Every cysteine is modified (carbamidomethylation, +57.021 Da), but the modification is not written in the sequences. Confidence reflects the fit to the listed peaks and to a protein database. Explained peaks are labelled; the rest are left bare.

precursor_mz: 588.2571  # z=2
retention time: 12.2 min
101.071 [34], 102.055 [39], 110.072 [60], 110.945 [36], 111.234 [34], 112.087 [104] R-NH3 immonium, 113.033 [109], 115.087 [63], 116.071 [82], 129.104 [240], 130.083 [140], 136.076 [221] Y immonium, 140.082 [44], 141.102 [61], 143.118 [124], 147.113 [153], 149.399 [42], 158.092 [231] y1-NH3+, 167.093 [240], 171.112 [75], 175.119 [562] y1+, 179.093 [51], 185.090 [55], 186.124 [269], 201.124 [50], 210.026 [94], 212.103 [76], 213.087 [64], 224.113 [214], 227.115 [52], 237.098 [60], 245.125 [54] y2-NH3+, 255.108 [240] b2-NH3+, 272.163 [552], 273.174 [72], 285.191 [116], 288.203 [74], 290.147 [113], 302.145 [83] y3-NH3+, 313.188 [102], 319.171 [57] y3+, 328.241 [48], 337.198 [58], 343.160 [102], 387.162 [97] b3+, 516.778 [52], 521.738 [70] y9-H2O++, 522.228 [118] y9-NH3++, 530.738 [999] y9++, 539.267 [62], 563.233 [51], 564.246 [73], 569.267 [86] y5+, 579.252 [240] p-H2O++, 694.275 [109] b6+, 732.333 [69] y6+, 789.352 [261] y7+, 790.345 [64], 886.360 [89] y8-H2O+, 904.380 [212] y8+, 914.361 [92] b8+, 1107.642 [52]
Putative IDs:
1) DRDGYSYGSR: confident
Theoretical neutral mass: 1174.5003 Da | Intensity explained: 49% | Bonds covered: 9 of 9 | Protein match: Serine/arginine-rich splicing factor 6 (SRSF6, Q13247) | Residues: 76-85 | Neutral mass: 1174.500 Da | Stretches of unproven order: none

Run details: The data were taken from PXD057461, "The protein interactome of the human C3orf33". Source species: Homo sapiens. Proteins were cut into peptides with trypsin. The spectra were recorded on Q Exactive.